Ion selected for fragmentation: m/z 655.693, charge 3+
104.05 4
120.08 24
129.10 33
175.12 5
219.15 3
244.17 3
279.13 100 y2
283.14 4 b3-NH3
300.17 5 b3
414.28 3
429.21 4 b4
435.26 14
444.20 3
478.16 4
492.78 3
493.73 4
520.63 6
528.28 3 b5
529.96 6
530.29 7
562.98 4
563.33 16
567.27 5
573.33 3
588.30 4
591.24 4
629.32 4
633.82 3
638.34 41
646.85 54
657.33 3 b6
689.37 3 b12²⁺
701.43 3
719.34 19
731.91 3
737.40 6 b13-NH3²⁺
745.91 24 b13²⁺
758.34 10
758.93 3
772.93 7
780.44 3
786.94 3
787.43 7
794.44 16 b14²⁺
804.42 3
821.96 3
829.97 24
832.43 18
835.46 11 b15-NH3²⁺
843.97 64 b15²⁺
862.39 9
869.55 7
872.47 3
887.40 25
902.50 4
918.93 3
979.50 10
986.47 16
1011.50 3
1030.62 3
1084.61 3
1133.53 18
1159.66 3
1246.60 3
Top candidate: NGKEVEHRKEIGLPVPY 0.99
Molecular formula: C88H141N25O26; Neutral mass: 1964.057 Da

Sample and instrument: The study covers Nitratidesulfovibrio vulgaris str. Hildenborough and Methanococcus maripaludis S2. The sample: treatment: monoculture; material: whole cells; medium: CCMA medium, anaerobic, 37 °C; time: stationary phase. The proteins underwent trypsin digestion. Tandem mass spectra were obtained on Orbitrap Exploris 480 by means of HCD fragmentation.